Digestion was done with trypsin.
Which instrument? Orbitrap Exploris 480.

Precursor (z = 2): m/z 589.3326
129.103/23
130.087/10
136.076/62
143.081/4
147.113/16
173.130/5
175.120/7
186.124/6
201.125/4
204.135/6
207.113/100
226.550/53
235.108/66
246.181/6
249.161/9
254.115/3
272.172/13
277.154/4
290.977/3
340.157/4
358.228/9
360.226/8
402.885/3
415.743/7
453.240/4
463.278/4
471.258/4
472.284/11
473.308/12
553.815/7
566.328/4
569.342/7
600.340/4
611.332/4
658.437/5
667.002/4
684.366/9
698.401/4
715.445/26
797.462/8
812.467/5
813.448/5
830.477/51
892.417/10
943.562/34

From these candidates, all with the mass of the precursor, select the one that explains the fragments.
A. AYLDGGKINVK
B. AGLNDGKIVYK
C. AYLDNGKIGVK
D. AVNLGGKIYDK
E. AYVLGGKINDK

AYLDGGKINVK, option A. b and y ions with a match: 13 for A, 2 for B, 10 for C, 2 for D and 5 for E.

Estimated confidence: very high
Peak annotations:
147.113 → y1
246.181 → y2
360.226 → y3
473.308 → y4
658.437 → y6
715.445 → y7
358.228 → y7^2
830.477 → y8
415.743 → y8^2
943.562 → y9
472.284 → y9^2
553.815 → y10^2
235.108 → b2
129.103 → y1-18
130.087 → y1-17
812.467 → y8-18
813.448 → y8-17
463.278 → y9-18^2
207.113 → a2
186.124 → int(GK)
249.161 → int(YL-28)
277.154 → int(YL)
136.076 → immonium Y